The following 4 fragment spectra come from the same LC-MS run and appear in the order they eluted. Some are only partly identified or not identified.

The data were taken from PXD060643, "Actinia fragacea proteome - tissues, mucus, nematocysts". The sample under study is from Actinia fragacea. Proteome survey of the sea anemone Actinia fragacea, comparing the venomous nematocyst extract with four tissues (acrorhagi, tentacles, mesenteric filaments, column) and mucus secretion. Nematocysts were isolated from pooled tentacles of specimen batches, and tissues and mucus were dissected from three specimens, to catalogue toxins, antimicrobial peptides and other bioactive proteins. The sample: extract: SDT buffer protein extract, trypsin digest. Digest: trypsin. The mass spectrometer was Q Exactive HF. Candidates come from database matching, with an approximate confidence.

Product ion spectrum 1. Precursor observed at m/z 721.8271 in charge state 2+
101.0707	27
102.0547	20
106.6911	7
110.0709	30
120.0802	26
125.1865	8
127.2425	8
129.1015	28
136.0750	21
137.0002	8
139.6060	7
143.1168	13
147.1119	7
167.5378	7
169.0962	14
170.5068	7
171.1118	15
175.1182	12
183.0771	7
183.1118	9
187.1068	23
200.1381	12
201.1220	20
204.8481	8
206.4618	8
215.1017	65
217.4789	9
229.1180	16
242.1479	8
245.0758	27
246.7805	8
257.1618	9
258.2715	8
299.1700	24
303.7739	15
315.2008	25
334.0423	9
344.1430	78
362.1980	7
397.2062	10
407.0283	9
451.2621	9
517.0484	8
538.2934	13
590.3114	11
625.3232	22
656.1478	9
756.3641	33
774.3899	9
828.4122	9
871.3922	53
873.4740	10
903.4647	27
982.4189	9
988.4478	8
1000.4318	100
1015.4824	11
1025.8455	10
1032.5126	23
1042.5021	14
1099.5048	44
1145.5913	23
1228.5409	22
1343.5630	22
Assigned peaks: 102.05 imm(E), 136.08 imm(Y), 175.12 y1, 183.11 int. SL-H2O, 187.11 a2, 201.12 int. SL, 215.10 b2, 229.12 int. EV, 245.08 int. DE, 344.14 b3, 451.26 y3, 538.29 y4, 625.32 y5, 756.36 y6, 871.39 y7, 982.42 y8-H2O, 1000.43 y8, 1099.50 y9, 1228.54 y10, 1343.56 y11
Best candidate: VDEVEDMSSLYR (confident)
PTMs: none | Share of listed intensity explained: 53% | Bonds covered: 10 of 11

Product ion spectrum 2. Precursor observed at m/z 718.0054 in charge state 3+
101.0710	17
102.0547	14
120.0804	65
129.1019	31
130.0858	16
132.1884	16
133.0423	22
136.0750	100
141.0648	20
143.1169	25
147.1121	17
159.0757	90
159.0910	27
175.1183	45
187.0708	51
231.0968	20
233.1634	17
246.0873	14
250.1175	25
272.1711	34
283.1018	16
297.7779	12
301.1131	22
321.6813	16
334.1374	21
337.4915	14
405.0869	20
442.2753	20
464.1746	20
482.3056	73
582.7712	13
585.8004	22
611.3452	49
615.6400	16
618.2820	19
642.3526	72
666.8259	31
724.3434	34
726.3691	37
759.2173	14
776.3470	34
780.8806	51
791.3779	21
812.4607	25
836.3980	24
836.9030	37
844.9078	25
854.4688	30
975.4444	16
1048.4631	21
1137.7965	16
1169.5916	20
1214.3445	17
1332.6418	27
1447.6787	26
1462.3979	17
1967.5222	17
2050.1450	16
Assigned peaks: none
Best candidate: unknown

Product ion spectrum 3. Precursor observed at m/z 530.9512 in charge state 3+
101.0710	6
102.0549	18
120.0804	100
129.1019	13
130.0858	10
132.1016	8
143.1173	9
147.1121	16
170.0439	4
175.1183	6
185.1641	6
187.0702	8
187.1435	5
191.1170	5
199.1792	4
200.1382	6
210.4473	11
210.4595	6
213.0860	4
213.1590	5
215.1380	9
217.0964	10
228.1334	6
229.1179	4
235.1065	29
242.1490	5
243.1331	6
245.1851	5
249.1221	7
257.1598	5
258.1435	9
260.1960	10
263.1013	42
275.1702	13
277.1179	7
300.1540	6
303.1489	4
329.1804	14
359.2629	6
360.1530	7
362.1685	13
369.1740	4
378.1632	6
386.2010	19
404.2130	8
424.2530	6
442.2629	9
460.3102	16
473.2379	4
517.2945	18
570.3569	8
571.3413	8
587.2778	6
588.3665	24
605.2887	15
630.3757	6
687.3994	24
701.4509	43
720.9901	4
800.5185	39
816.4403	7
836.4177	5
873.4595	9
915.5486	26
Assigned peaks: 101.07 imm(Q), 102.05 imm(E), 120.08 imm(F), 129.10 y1-H2O, 130.09 y1-NH3, 147.11 y1, 249.12 a2, 257.16 y2-H2O, 258.14 y2-NH3, 275.17 y2, 277.12 b2, 300.15 int. LGE, 329.18 int. TIN, 360.15 b3-H2O, 378.16 b3, 386.20 y3-H2O, 404.21 y3, 442.26 int. TINL, 473.24 b4-H2O, 517.29 y4, 587.28 b5-H2O, 605.29 b5, 630.38 y5, 687.40 y6, 816.44 y7, 873.46 y8
Best candidate: FETINLGEGLIEQK (confident)
PTMs: none | Share of listed intensity explained: 46% | Bonds covered: 11 of 13

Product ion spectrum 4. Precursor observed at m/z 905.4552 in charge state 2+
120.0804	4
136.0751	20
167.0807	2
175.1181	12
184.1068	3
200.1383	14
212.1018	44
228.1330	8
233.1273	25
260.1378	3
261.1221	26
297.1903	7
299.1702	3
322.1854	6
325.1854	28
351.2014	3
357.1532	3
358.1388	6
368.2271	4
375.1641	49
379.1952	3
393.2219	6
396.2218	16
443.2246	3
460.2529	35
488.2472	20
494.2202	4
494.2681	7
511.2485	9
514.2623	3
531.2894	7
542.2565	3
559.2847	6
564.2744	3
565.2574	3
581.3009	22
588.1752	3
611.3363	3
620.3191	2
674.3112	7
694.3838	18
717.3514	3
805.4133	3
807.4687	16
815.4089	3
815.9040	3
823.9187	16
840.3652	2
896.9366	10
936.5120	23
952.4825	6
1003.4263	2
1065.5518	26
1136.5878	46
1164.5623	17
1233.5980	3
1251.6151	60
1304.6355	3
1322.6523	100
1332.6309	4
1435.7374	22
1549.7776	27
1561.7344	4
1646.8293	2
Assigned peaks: 120.08 imm(F), 136.08 imm(Y), 175.12 y1, 184.11 int. PN-CO, 200.14 int. NI-CO, 212.10 int. PN, 228.13 int. NI, 233.13 a2, 261.12 b2, 299.17 int. NIA, 322.19 y2, 325.19 int. PNI, 357.15 b3-H2O, 358.14 b3-NH3, 375.16 b3, 393.22 y3, 396.22 int. PNIA, 460.25 a4, 488.25 b4, 494.27 y4, 511.25 int. PNIAD, 531.29 a5, 542.26 b5-NH3, 559.28 b5, 564.27 y5-NH3, 581.30 y5, 674.31 b6, 694.38 y6, 807.47 y7, 815.41 y15-NH3++, 815.90 y15-NH3++ isotope, 823.92 y15++, 896.94 parent-NH3++, 936.51 y8, 1003.43 b9, 1065.55 y9, 1136.59 y10, 1233.60 y11-H2O, 1251.62 y11, 1304.64 y12-H2O, 1322.65 y12, 1435.74 y13, 1549.78 y14, 1646.83 y15
Best candidate: YPNIADAEELLSTAFR (confident)
PTMs: none | Share of listed intensity explained: 90% | Bonds covered: 15 of 15